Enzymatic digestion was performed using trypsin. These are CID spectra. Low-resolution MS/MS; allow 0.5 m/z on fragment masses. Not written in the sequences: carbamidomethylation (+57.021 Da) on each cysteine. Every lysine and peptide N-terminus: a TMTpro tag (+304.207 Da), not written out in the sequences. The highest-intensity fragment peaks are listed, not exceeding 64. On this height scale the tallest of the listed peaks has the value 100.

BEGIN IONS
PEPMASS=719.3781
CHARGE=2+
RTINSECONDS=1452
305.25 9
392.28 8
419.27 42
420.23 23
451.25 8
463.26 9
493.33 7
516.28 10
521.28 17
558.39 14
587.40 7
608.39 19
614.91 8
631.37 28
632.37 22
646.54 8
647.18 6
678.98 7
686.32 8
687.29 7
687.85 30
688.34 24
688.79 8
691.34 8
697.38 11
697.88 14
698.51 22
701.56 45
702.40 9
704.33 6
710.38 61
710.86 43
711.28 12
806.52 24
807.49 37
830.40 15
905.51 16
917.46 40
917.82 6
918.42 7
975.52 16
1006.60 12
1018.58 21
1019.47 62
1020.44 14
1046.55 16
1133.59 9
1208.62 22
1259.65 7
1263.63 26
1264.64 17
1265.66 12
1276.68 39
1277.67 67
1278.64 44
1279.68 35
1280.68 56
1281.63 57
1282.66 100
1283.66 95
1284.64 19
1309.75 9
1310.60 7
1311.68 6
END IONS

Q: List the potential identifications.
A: SESPSLTQER
Match probability: 99%

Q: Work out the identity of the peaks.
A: {"392.28": "b(1)", "493.33": "a(2)", "516.28": "y(4)-NH3", "521.28": "b(2)", "608.39": "b(3)", "646.54": "y(5)", "710.38": "parent-H2O 2+", "830.40": "y(7)", "905.51": "b(6)", "917.46": "y(8)", "1006.60": "b(7)", "1046.55": "y(9)", "1263.63": "b(9)", "1264.64": "b(9) M+1"}

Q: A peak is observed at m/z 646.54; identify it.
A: The signal at m/z 646.54 is annotated y(5): the last 5 residues (LTQER), charge 1+.

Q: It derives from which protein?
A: Fanconi anemia group D2 protein (FANCD2, Q9BXW9), residues 590 to 599.